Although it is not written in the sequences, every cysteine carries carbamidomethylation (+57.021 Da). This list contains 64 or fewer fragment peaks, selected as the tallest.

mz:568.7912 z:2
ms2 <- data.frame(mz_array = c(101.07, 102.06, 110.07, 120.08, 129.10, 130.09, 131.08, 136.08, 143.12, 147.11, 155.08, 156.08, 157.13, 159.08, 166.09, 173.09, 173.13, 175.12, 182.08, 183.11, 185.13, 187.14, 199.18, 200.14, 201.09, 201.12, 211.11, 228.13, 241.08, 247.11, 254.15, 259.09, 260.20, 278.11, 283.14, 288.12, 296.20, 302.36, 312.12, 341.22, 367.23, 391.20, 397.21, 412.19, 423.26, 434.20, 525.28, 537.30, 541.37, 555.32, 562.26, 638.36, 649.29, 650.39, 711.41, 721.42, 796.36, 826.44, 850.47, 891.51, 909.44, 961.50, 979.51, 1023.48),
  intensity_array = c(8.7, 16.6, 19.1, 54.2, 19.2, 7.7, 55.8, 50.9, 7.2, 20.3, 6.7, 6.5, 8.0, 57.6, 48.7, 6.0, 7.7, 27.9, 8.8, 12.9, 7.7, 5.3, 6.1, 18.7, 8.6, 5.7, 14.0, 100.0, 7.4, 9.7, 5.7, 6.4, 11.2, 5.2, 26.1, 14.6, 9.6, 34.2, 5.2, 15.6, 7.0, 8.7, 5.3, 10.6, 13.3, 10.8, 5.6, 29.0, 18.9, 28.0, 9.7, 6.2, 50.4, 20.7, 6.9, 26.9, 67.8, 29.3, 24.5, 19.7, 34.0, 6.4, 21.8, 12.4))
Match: INIFSQGSDR 99%
Calculated mass: 1135.5622 Da
Precursor mass error: +5.0 ppm
Matched intensity: 34%
Cleavages seen: 7 of 9
Neutral mass: 1135.568 Da
Cleavage: one end was not made by the enzyme
Peaks accounted for: 228.13 b2 | 796.36 y7 | 120.08 imm F | 649.29 y6 | 909.44 y8 | 175.12 y1 | 200.14 a2 | 341.22 b3 | 211.11 b2-17 | 1023.48 y9 | 434.20 y4 | 562.26 y5 | 101.07 imm Q

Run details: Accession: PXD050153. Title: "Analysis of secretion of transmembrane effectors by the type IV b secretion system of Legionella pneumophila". Taxon: Legionella pneumophila. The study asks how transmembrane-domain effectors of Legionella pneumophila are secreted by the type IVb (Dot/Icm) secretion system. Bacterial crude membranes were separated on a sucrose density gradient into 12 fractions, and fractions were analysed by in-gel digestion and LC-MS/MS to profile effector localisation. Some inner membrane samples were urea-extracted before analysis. The protease used was trypsin. Acquisition details: instrument Q Exactive, fragmentation HCD.